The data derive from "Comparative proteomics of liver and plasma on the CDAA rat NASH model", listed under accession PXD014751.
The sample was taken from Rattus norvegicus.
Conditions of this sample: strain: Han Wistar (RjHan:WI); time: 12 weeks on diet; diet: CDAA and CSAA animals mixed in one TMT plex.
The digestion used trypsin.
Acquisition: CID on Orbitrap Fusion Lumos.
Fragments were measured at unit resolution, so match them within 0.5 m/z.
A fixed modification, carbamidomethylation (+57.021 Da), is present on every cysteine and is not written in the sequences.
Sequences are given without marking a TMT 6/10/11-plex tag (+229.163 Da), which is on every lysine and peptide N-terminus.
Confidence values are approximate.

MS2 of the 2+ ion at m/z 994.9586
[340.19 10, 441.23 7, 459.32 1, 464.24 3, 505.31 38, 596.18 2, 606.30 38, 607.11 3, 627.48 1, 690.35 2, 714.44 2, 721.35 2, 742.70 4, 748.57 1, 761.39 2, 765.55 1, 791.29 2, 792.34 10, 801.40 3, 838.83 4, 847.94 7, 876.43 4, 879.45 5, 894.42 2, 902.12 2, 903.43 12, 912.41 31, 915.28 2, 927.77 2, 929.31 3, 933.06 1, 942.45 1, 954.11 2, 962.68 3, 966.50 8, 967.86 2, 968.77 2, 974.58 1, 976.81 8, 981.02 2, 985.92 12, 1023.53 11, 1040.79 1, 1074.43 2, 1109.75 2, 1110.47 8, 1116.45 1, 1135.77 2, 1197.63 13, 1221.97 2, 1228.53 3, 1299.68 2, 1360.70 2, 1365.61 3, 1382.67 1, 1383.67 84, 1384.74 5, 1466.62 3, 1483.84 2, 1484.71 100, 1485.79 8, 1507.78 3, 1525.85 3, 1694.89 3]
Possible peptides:
  SM[+15.9949]PEADFSSWTPLEF [0.99]
Mods: oxidation on M2; Molecular formula: C88[13C]4H130N17[15N]O29S; Mass error: -2.5 ppm; Bonds covered: 10 of 14; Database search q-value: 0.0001; From protein: Dihydropteridine reductase (Qdpr, P11348); Organism: Rattus norvegicus; Observed mass: 1987.903 Da; Termini: one end was not made by the enzyme; Residues the ladder does not order: S1-M2, P3-E4, P12-L13, E14-F15
Ions assigned: b11 (1484.71), b10 (1383.67), y5 (606.30), y4 (505.31), b9 (1197.63), prec-H2O 2+ (985.92), b7 (1023.53), y6 (792.34), b8 (1110.47), y8 (966.50), b11 M+1 (1485.79), y7 (879.45), b10 M+1 (1384.74), b6 (876.43), b10-H2O (1365.61), y13 (1525.85), b11-H2O (1466.62), b2 (464.24), y10 (1228.53), y5 M+1 (607.11), y13-H2O (1507.78), b13 (1694.89), b5 (761.39), b4 (690.35)